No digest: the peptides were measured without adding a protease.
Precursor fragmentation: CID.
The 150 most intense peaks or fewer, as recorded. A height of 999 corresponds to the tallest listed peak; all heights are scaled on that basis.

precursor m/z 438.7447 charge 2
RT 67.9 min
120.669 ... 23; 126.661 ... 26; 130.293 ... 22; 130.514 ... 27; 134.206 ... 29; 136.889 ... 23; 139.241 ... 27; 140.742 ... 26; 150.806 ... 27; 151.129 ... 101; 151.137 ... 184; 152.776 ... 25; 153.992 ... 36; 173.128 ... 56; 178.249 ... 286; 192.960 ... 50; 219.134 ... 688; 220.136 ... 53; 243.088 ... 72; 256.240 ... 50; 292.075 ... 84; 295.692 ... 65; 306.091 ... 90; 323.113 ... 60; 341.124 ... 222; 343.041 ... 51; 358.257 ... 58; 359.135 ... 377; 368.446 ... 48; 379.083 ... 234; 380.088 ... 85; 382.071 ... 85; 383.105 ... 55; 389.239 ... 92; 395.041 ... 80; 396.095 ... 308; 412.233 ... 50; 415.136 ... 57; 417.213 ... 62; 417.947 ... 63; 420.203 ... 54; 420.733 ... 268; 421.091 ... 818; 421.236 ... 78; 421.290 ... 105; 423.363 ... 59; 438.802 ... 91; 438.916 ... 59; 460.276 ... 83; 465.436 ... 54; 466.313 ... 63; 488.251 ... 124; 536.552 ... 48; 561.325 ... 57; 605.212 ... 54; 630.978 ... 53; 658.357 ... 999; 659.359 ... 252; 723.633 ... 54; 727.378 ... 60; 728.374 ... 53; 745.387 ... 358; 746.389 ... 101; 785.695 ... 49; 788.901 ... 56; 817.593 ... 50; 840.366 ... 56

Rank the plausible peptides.
APFTAGLSL
Conf.: near certain, 99%
Could also be: n/a

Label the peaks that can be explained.
b7 = 658.357, y2 = 219.134, b8 = 745.387, b7 isotope = 659.359, b5 = 488.251, b8 isotope = 746.389, y4 = 389.239, y5 = 460.276, b4 = 417.213, b8-H2O = 727.378, y6 = 561.325, y2 isotope = 220.136

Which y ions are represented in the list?
y2, y4, y5 and y6.

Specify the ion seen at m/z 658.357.
It is b7 at m/z 658.357: the first 7 residues (APFTAGL), charge 1+.

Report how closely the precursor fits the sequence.
Expected m/z 438.7449; deviation -0.5 ppm.

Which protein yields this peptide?
Apolipoprotein L4 (APOL4, Q9BPW4), residues 161 to 169.